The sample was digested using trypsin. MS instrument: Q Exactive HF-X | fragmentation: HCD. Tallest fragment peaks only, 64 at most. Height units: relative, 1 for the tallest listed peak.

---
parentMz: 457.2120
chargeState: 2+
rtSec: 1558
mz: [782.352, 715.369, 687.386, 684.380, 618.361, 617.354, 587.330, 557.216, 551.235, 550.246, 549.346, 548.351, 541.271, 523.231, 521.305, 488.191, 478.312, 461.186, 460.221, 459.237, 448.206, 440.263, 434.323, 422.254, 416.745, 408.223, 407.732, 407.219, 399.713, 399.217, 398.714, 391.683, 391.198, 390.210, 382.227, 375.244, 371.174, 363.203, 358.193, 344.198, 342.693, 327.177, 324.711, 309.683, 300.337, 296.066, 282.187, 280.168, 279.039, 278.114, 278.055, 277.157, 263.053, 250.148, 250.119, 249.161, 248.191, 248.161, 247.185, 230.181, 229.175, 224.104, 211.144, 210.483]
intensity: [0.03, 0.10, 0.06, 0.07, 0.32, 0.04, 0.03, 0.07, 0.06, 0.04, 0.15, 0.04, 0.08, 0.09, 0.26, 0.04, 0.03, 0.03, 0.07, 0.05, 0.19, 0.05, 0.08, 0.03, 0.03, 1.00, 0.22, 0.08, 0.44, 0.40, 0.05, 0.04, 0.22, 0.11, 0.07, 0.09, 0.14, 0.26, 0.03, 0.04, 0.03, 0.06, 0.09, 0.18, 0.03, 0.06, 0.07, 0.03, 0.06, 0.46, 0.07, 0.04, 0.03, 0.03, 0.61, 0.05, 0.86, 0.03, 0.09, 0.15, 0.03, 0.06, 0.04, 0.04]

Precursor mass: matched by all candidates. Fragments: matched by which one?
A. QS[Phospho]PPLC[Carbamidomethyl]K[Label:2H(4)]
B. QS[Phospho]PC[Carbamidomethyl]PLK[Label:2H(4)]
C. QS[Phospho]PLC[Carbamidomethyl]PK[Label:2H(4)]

QS[Phospho]PLC[Carbamidomethyl]PK[Label:2H(4)], choice C.

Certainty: high
Annotation:
230.181  y2-H2O
248.191  y2
278.055  b2-H2O
279.039  b2-NH3
296.066  b2
309.683  y5 2+
344.198  y6-H3PO4 2+
371.174  PLC[Carbamidomethyl] internal
390.210  y3-H2O
391.198  y3-NH3
408.223  y3
448.206  precursor-H2O 2+
488.191  b4-H2O
521.305  y4
618.361  y5
687.386  y6-H3PO4